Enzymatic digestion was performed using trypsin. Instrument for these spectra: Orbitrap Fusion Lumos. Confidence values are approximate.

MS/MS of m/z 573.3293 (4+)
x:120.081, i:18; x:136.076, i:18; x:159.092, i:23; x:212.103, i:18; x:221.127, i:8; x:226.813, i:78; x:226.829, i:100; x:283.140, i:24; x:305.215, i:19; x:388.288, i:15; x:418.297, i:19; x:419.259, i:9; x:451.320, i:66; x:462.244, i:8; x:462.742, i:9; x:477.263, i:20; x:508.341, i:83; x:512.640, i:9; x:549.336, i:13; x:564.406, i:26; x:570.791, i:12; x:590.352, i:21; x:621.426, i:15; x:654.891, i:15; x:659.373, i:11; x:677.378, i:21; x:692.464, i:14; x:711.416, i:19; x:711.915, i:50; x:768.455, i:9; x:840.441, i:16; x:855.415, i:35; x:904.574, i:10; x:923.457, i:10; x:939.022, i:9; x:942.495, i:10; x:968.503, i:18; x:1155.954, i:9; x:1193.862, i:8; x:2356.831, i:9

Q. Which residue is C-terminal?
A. Lysine, symbol K.

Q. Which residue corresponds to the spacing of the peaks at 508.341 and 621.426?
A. The gap is 113.085, which matches leucine or isoleucine (L/I), residue mass 113.084.

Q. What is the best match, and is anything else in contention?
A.
- [TMTpro]-DGISYTFSIVPNALGK[TMTpro] 99%

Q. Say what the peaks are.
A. imm(F) = 120.081; imm(Y) = 136.076; int(PNA) = 283.140; cleaved tag = 305.215; y(1) = 451.320; b(2) = 477.263; y(2) = 508.341; b(3) = 590.352; y(3) = 621.426; b(4)-18 = 659.373; b(4) = 677.378; y(4) = 692.464; b(5) = 840.441

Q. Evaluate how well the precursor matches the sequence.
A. With a calculated m/z of 573.3289, the error comes to +0.7 ppm.

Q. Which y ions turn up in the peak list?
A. y1, y2, y3 and y4.